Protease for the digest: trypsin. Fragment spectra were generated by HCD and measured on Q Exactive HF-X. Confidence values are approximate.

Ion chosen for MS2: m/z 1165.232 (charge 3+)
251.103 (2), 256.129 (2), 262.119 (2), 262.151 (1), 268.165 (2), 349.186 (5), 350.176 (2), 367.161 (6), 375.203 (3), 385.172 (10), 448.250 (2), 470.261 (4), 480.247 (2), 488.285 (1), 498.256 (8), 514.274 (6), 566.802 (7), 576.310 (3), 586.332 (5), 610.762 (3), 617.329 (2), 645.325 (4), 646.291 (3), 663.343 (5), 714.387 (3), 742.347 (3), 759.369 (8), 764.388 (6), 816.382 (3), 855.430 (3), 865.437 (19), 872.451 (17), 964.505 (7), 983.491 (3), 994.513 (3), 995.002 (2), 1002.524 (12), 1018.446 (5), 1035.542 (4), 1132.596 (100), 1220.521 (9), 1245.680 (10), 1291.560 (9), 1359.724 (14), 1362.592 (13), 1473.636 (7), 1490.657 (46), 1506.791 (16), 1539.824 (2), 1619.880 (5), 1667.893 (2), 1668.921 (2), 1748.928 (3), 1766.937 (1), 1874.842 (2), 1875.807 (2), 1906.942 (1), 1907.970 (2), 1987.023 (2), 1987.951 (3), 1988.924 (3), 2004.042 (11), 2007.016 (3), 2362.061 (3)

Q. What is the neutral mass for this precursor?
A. With 1.00728 as the proton mass, (m/z − 1.00728) × 3 = 3492.674 Da.

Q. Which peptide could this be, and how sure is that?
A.
  KLNSSGGGDSDMAAAQPGTEIFNLPAVTTSGAVSSR, 99%

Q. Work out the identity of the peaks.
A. internal PGT = 256.129 | internal FN = 262.119 | y(2) = 262.151 | internal PAV = 268.165 | y(3) = 349.186 | internal IFN = 375.203 | internal PGTE = 385.172 | y(4) = 448.250 | internal PAVTT = 470.261 | internal IFNL = 488.285 | internal PGTEI = 498.256 | y(12)^2 = 566.802 | y(6) = 576.310 | b(13)^2 = 610.762 | internal PGTEIF = 645.325 | y(7) = 663.343 | y(8) = 764.388 | b(9) = 816.382 | y(9) = 865.437 | y(10) = 964.505 | y(20)^2 = 1002.524 | b(11) = 1018.446 | y(11) = 1035.542 | y(12) = 1132.596 | b(13) = 1220.521 | y(13) = 1245.680 | b(14) = 1291.560 | y(14) = 1359.724 | b(15) = 1362.592 | b(16)-NH3 = 1473.636 | b(16) = 1490.657 | y(15) = 1506.791 | y(16) = 1619.880 | y(17) = 1748.928 | y(20)-NH3 = 1987.023 | y(20) = 2004.042

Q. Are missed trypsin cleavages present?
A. 1 (after K1).

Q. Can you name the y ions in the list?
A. y2, y3, y4, y6, y7, y8, y9, y10, y11, y12, y13, y14, y15, y16, y17 and y20.

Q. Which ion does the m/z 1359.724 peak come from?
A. The signal at m/z 1359.724 corresponds to y(14), namely the last 14 residues (NLPAVTTSGAVSSR), charge 1+.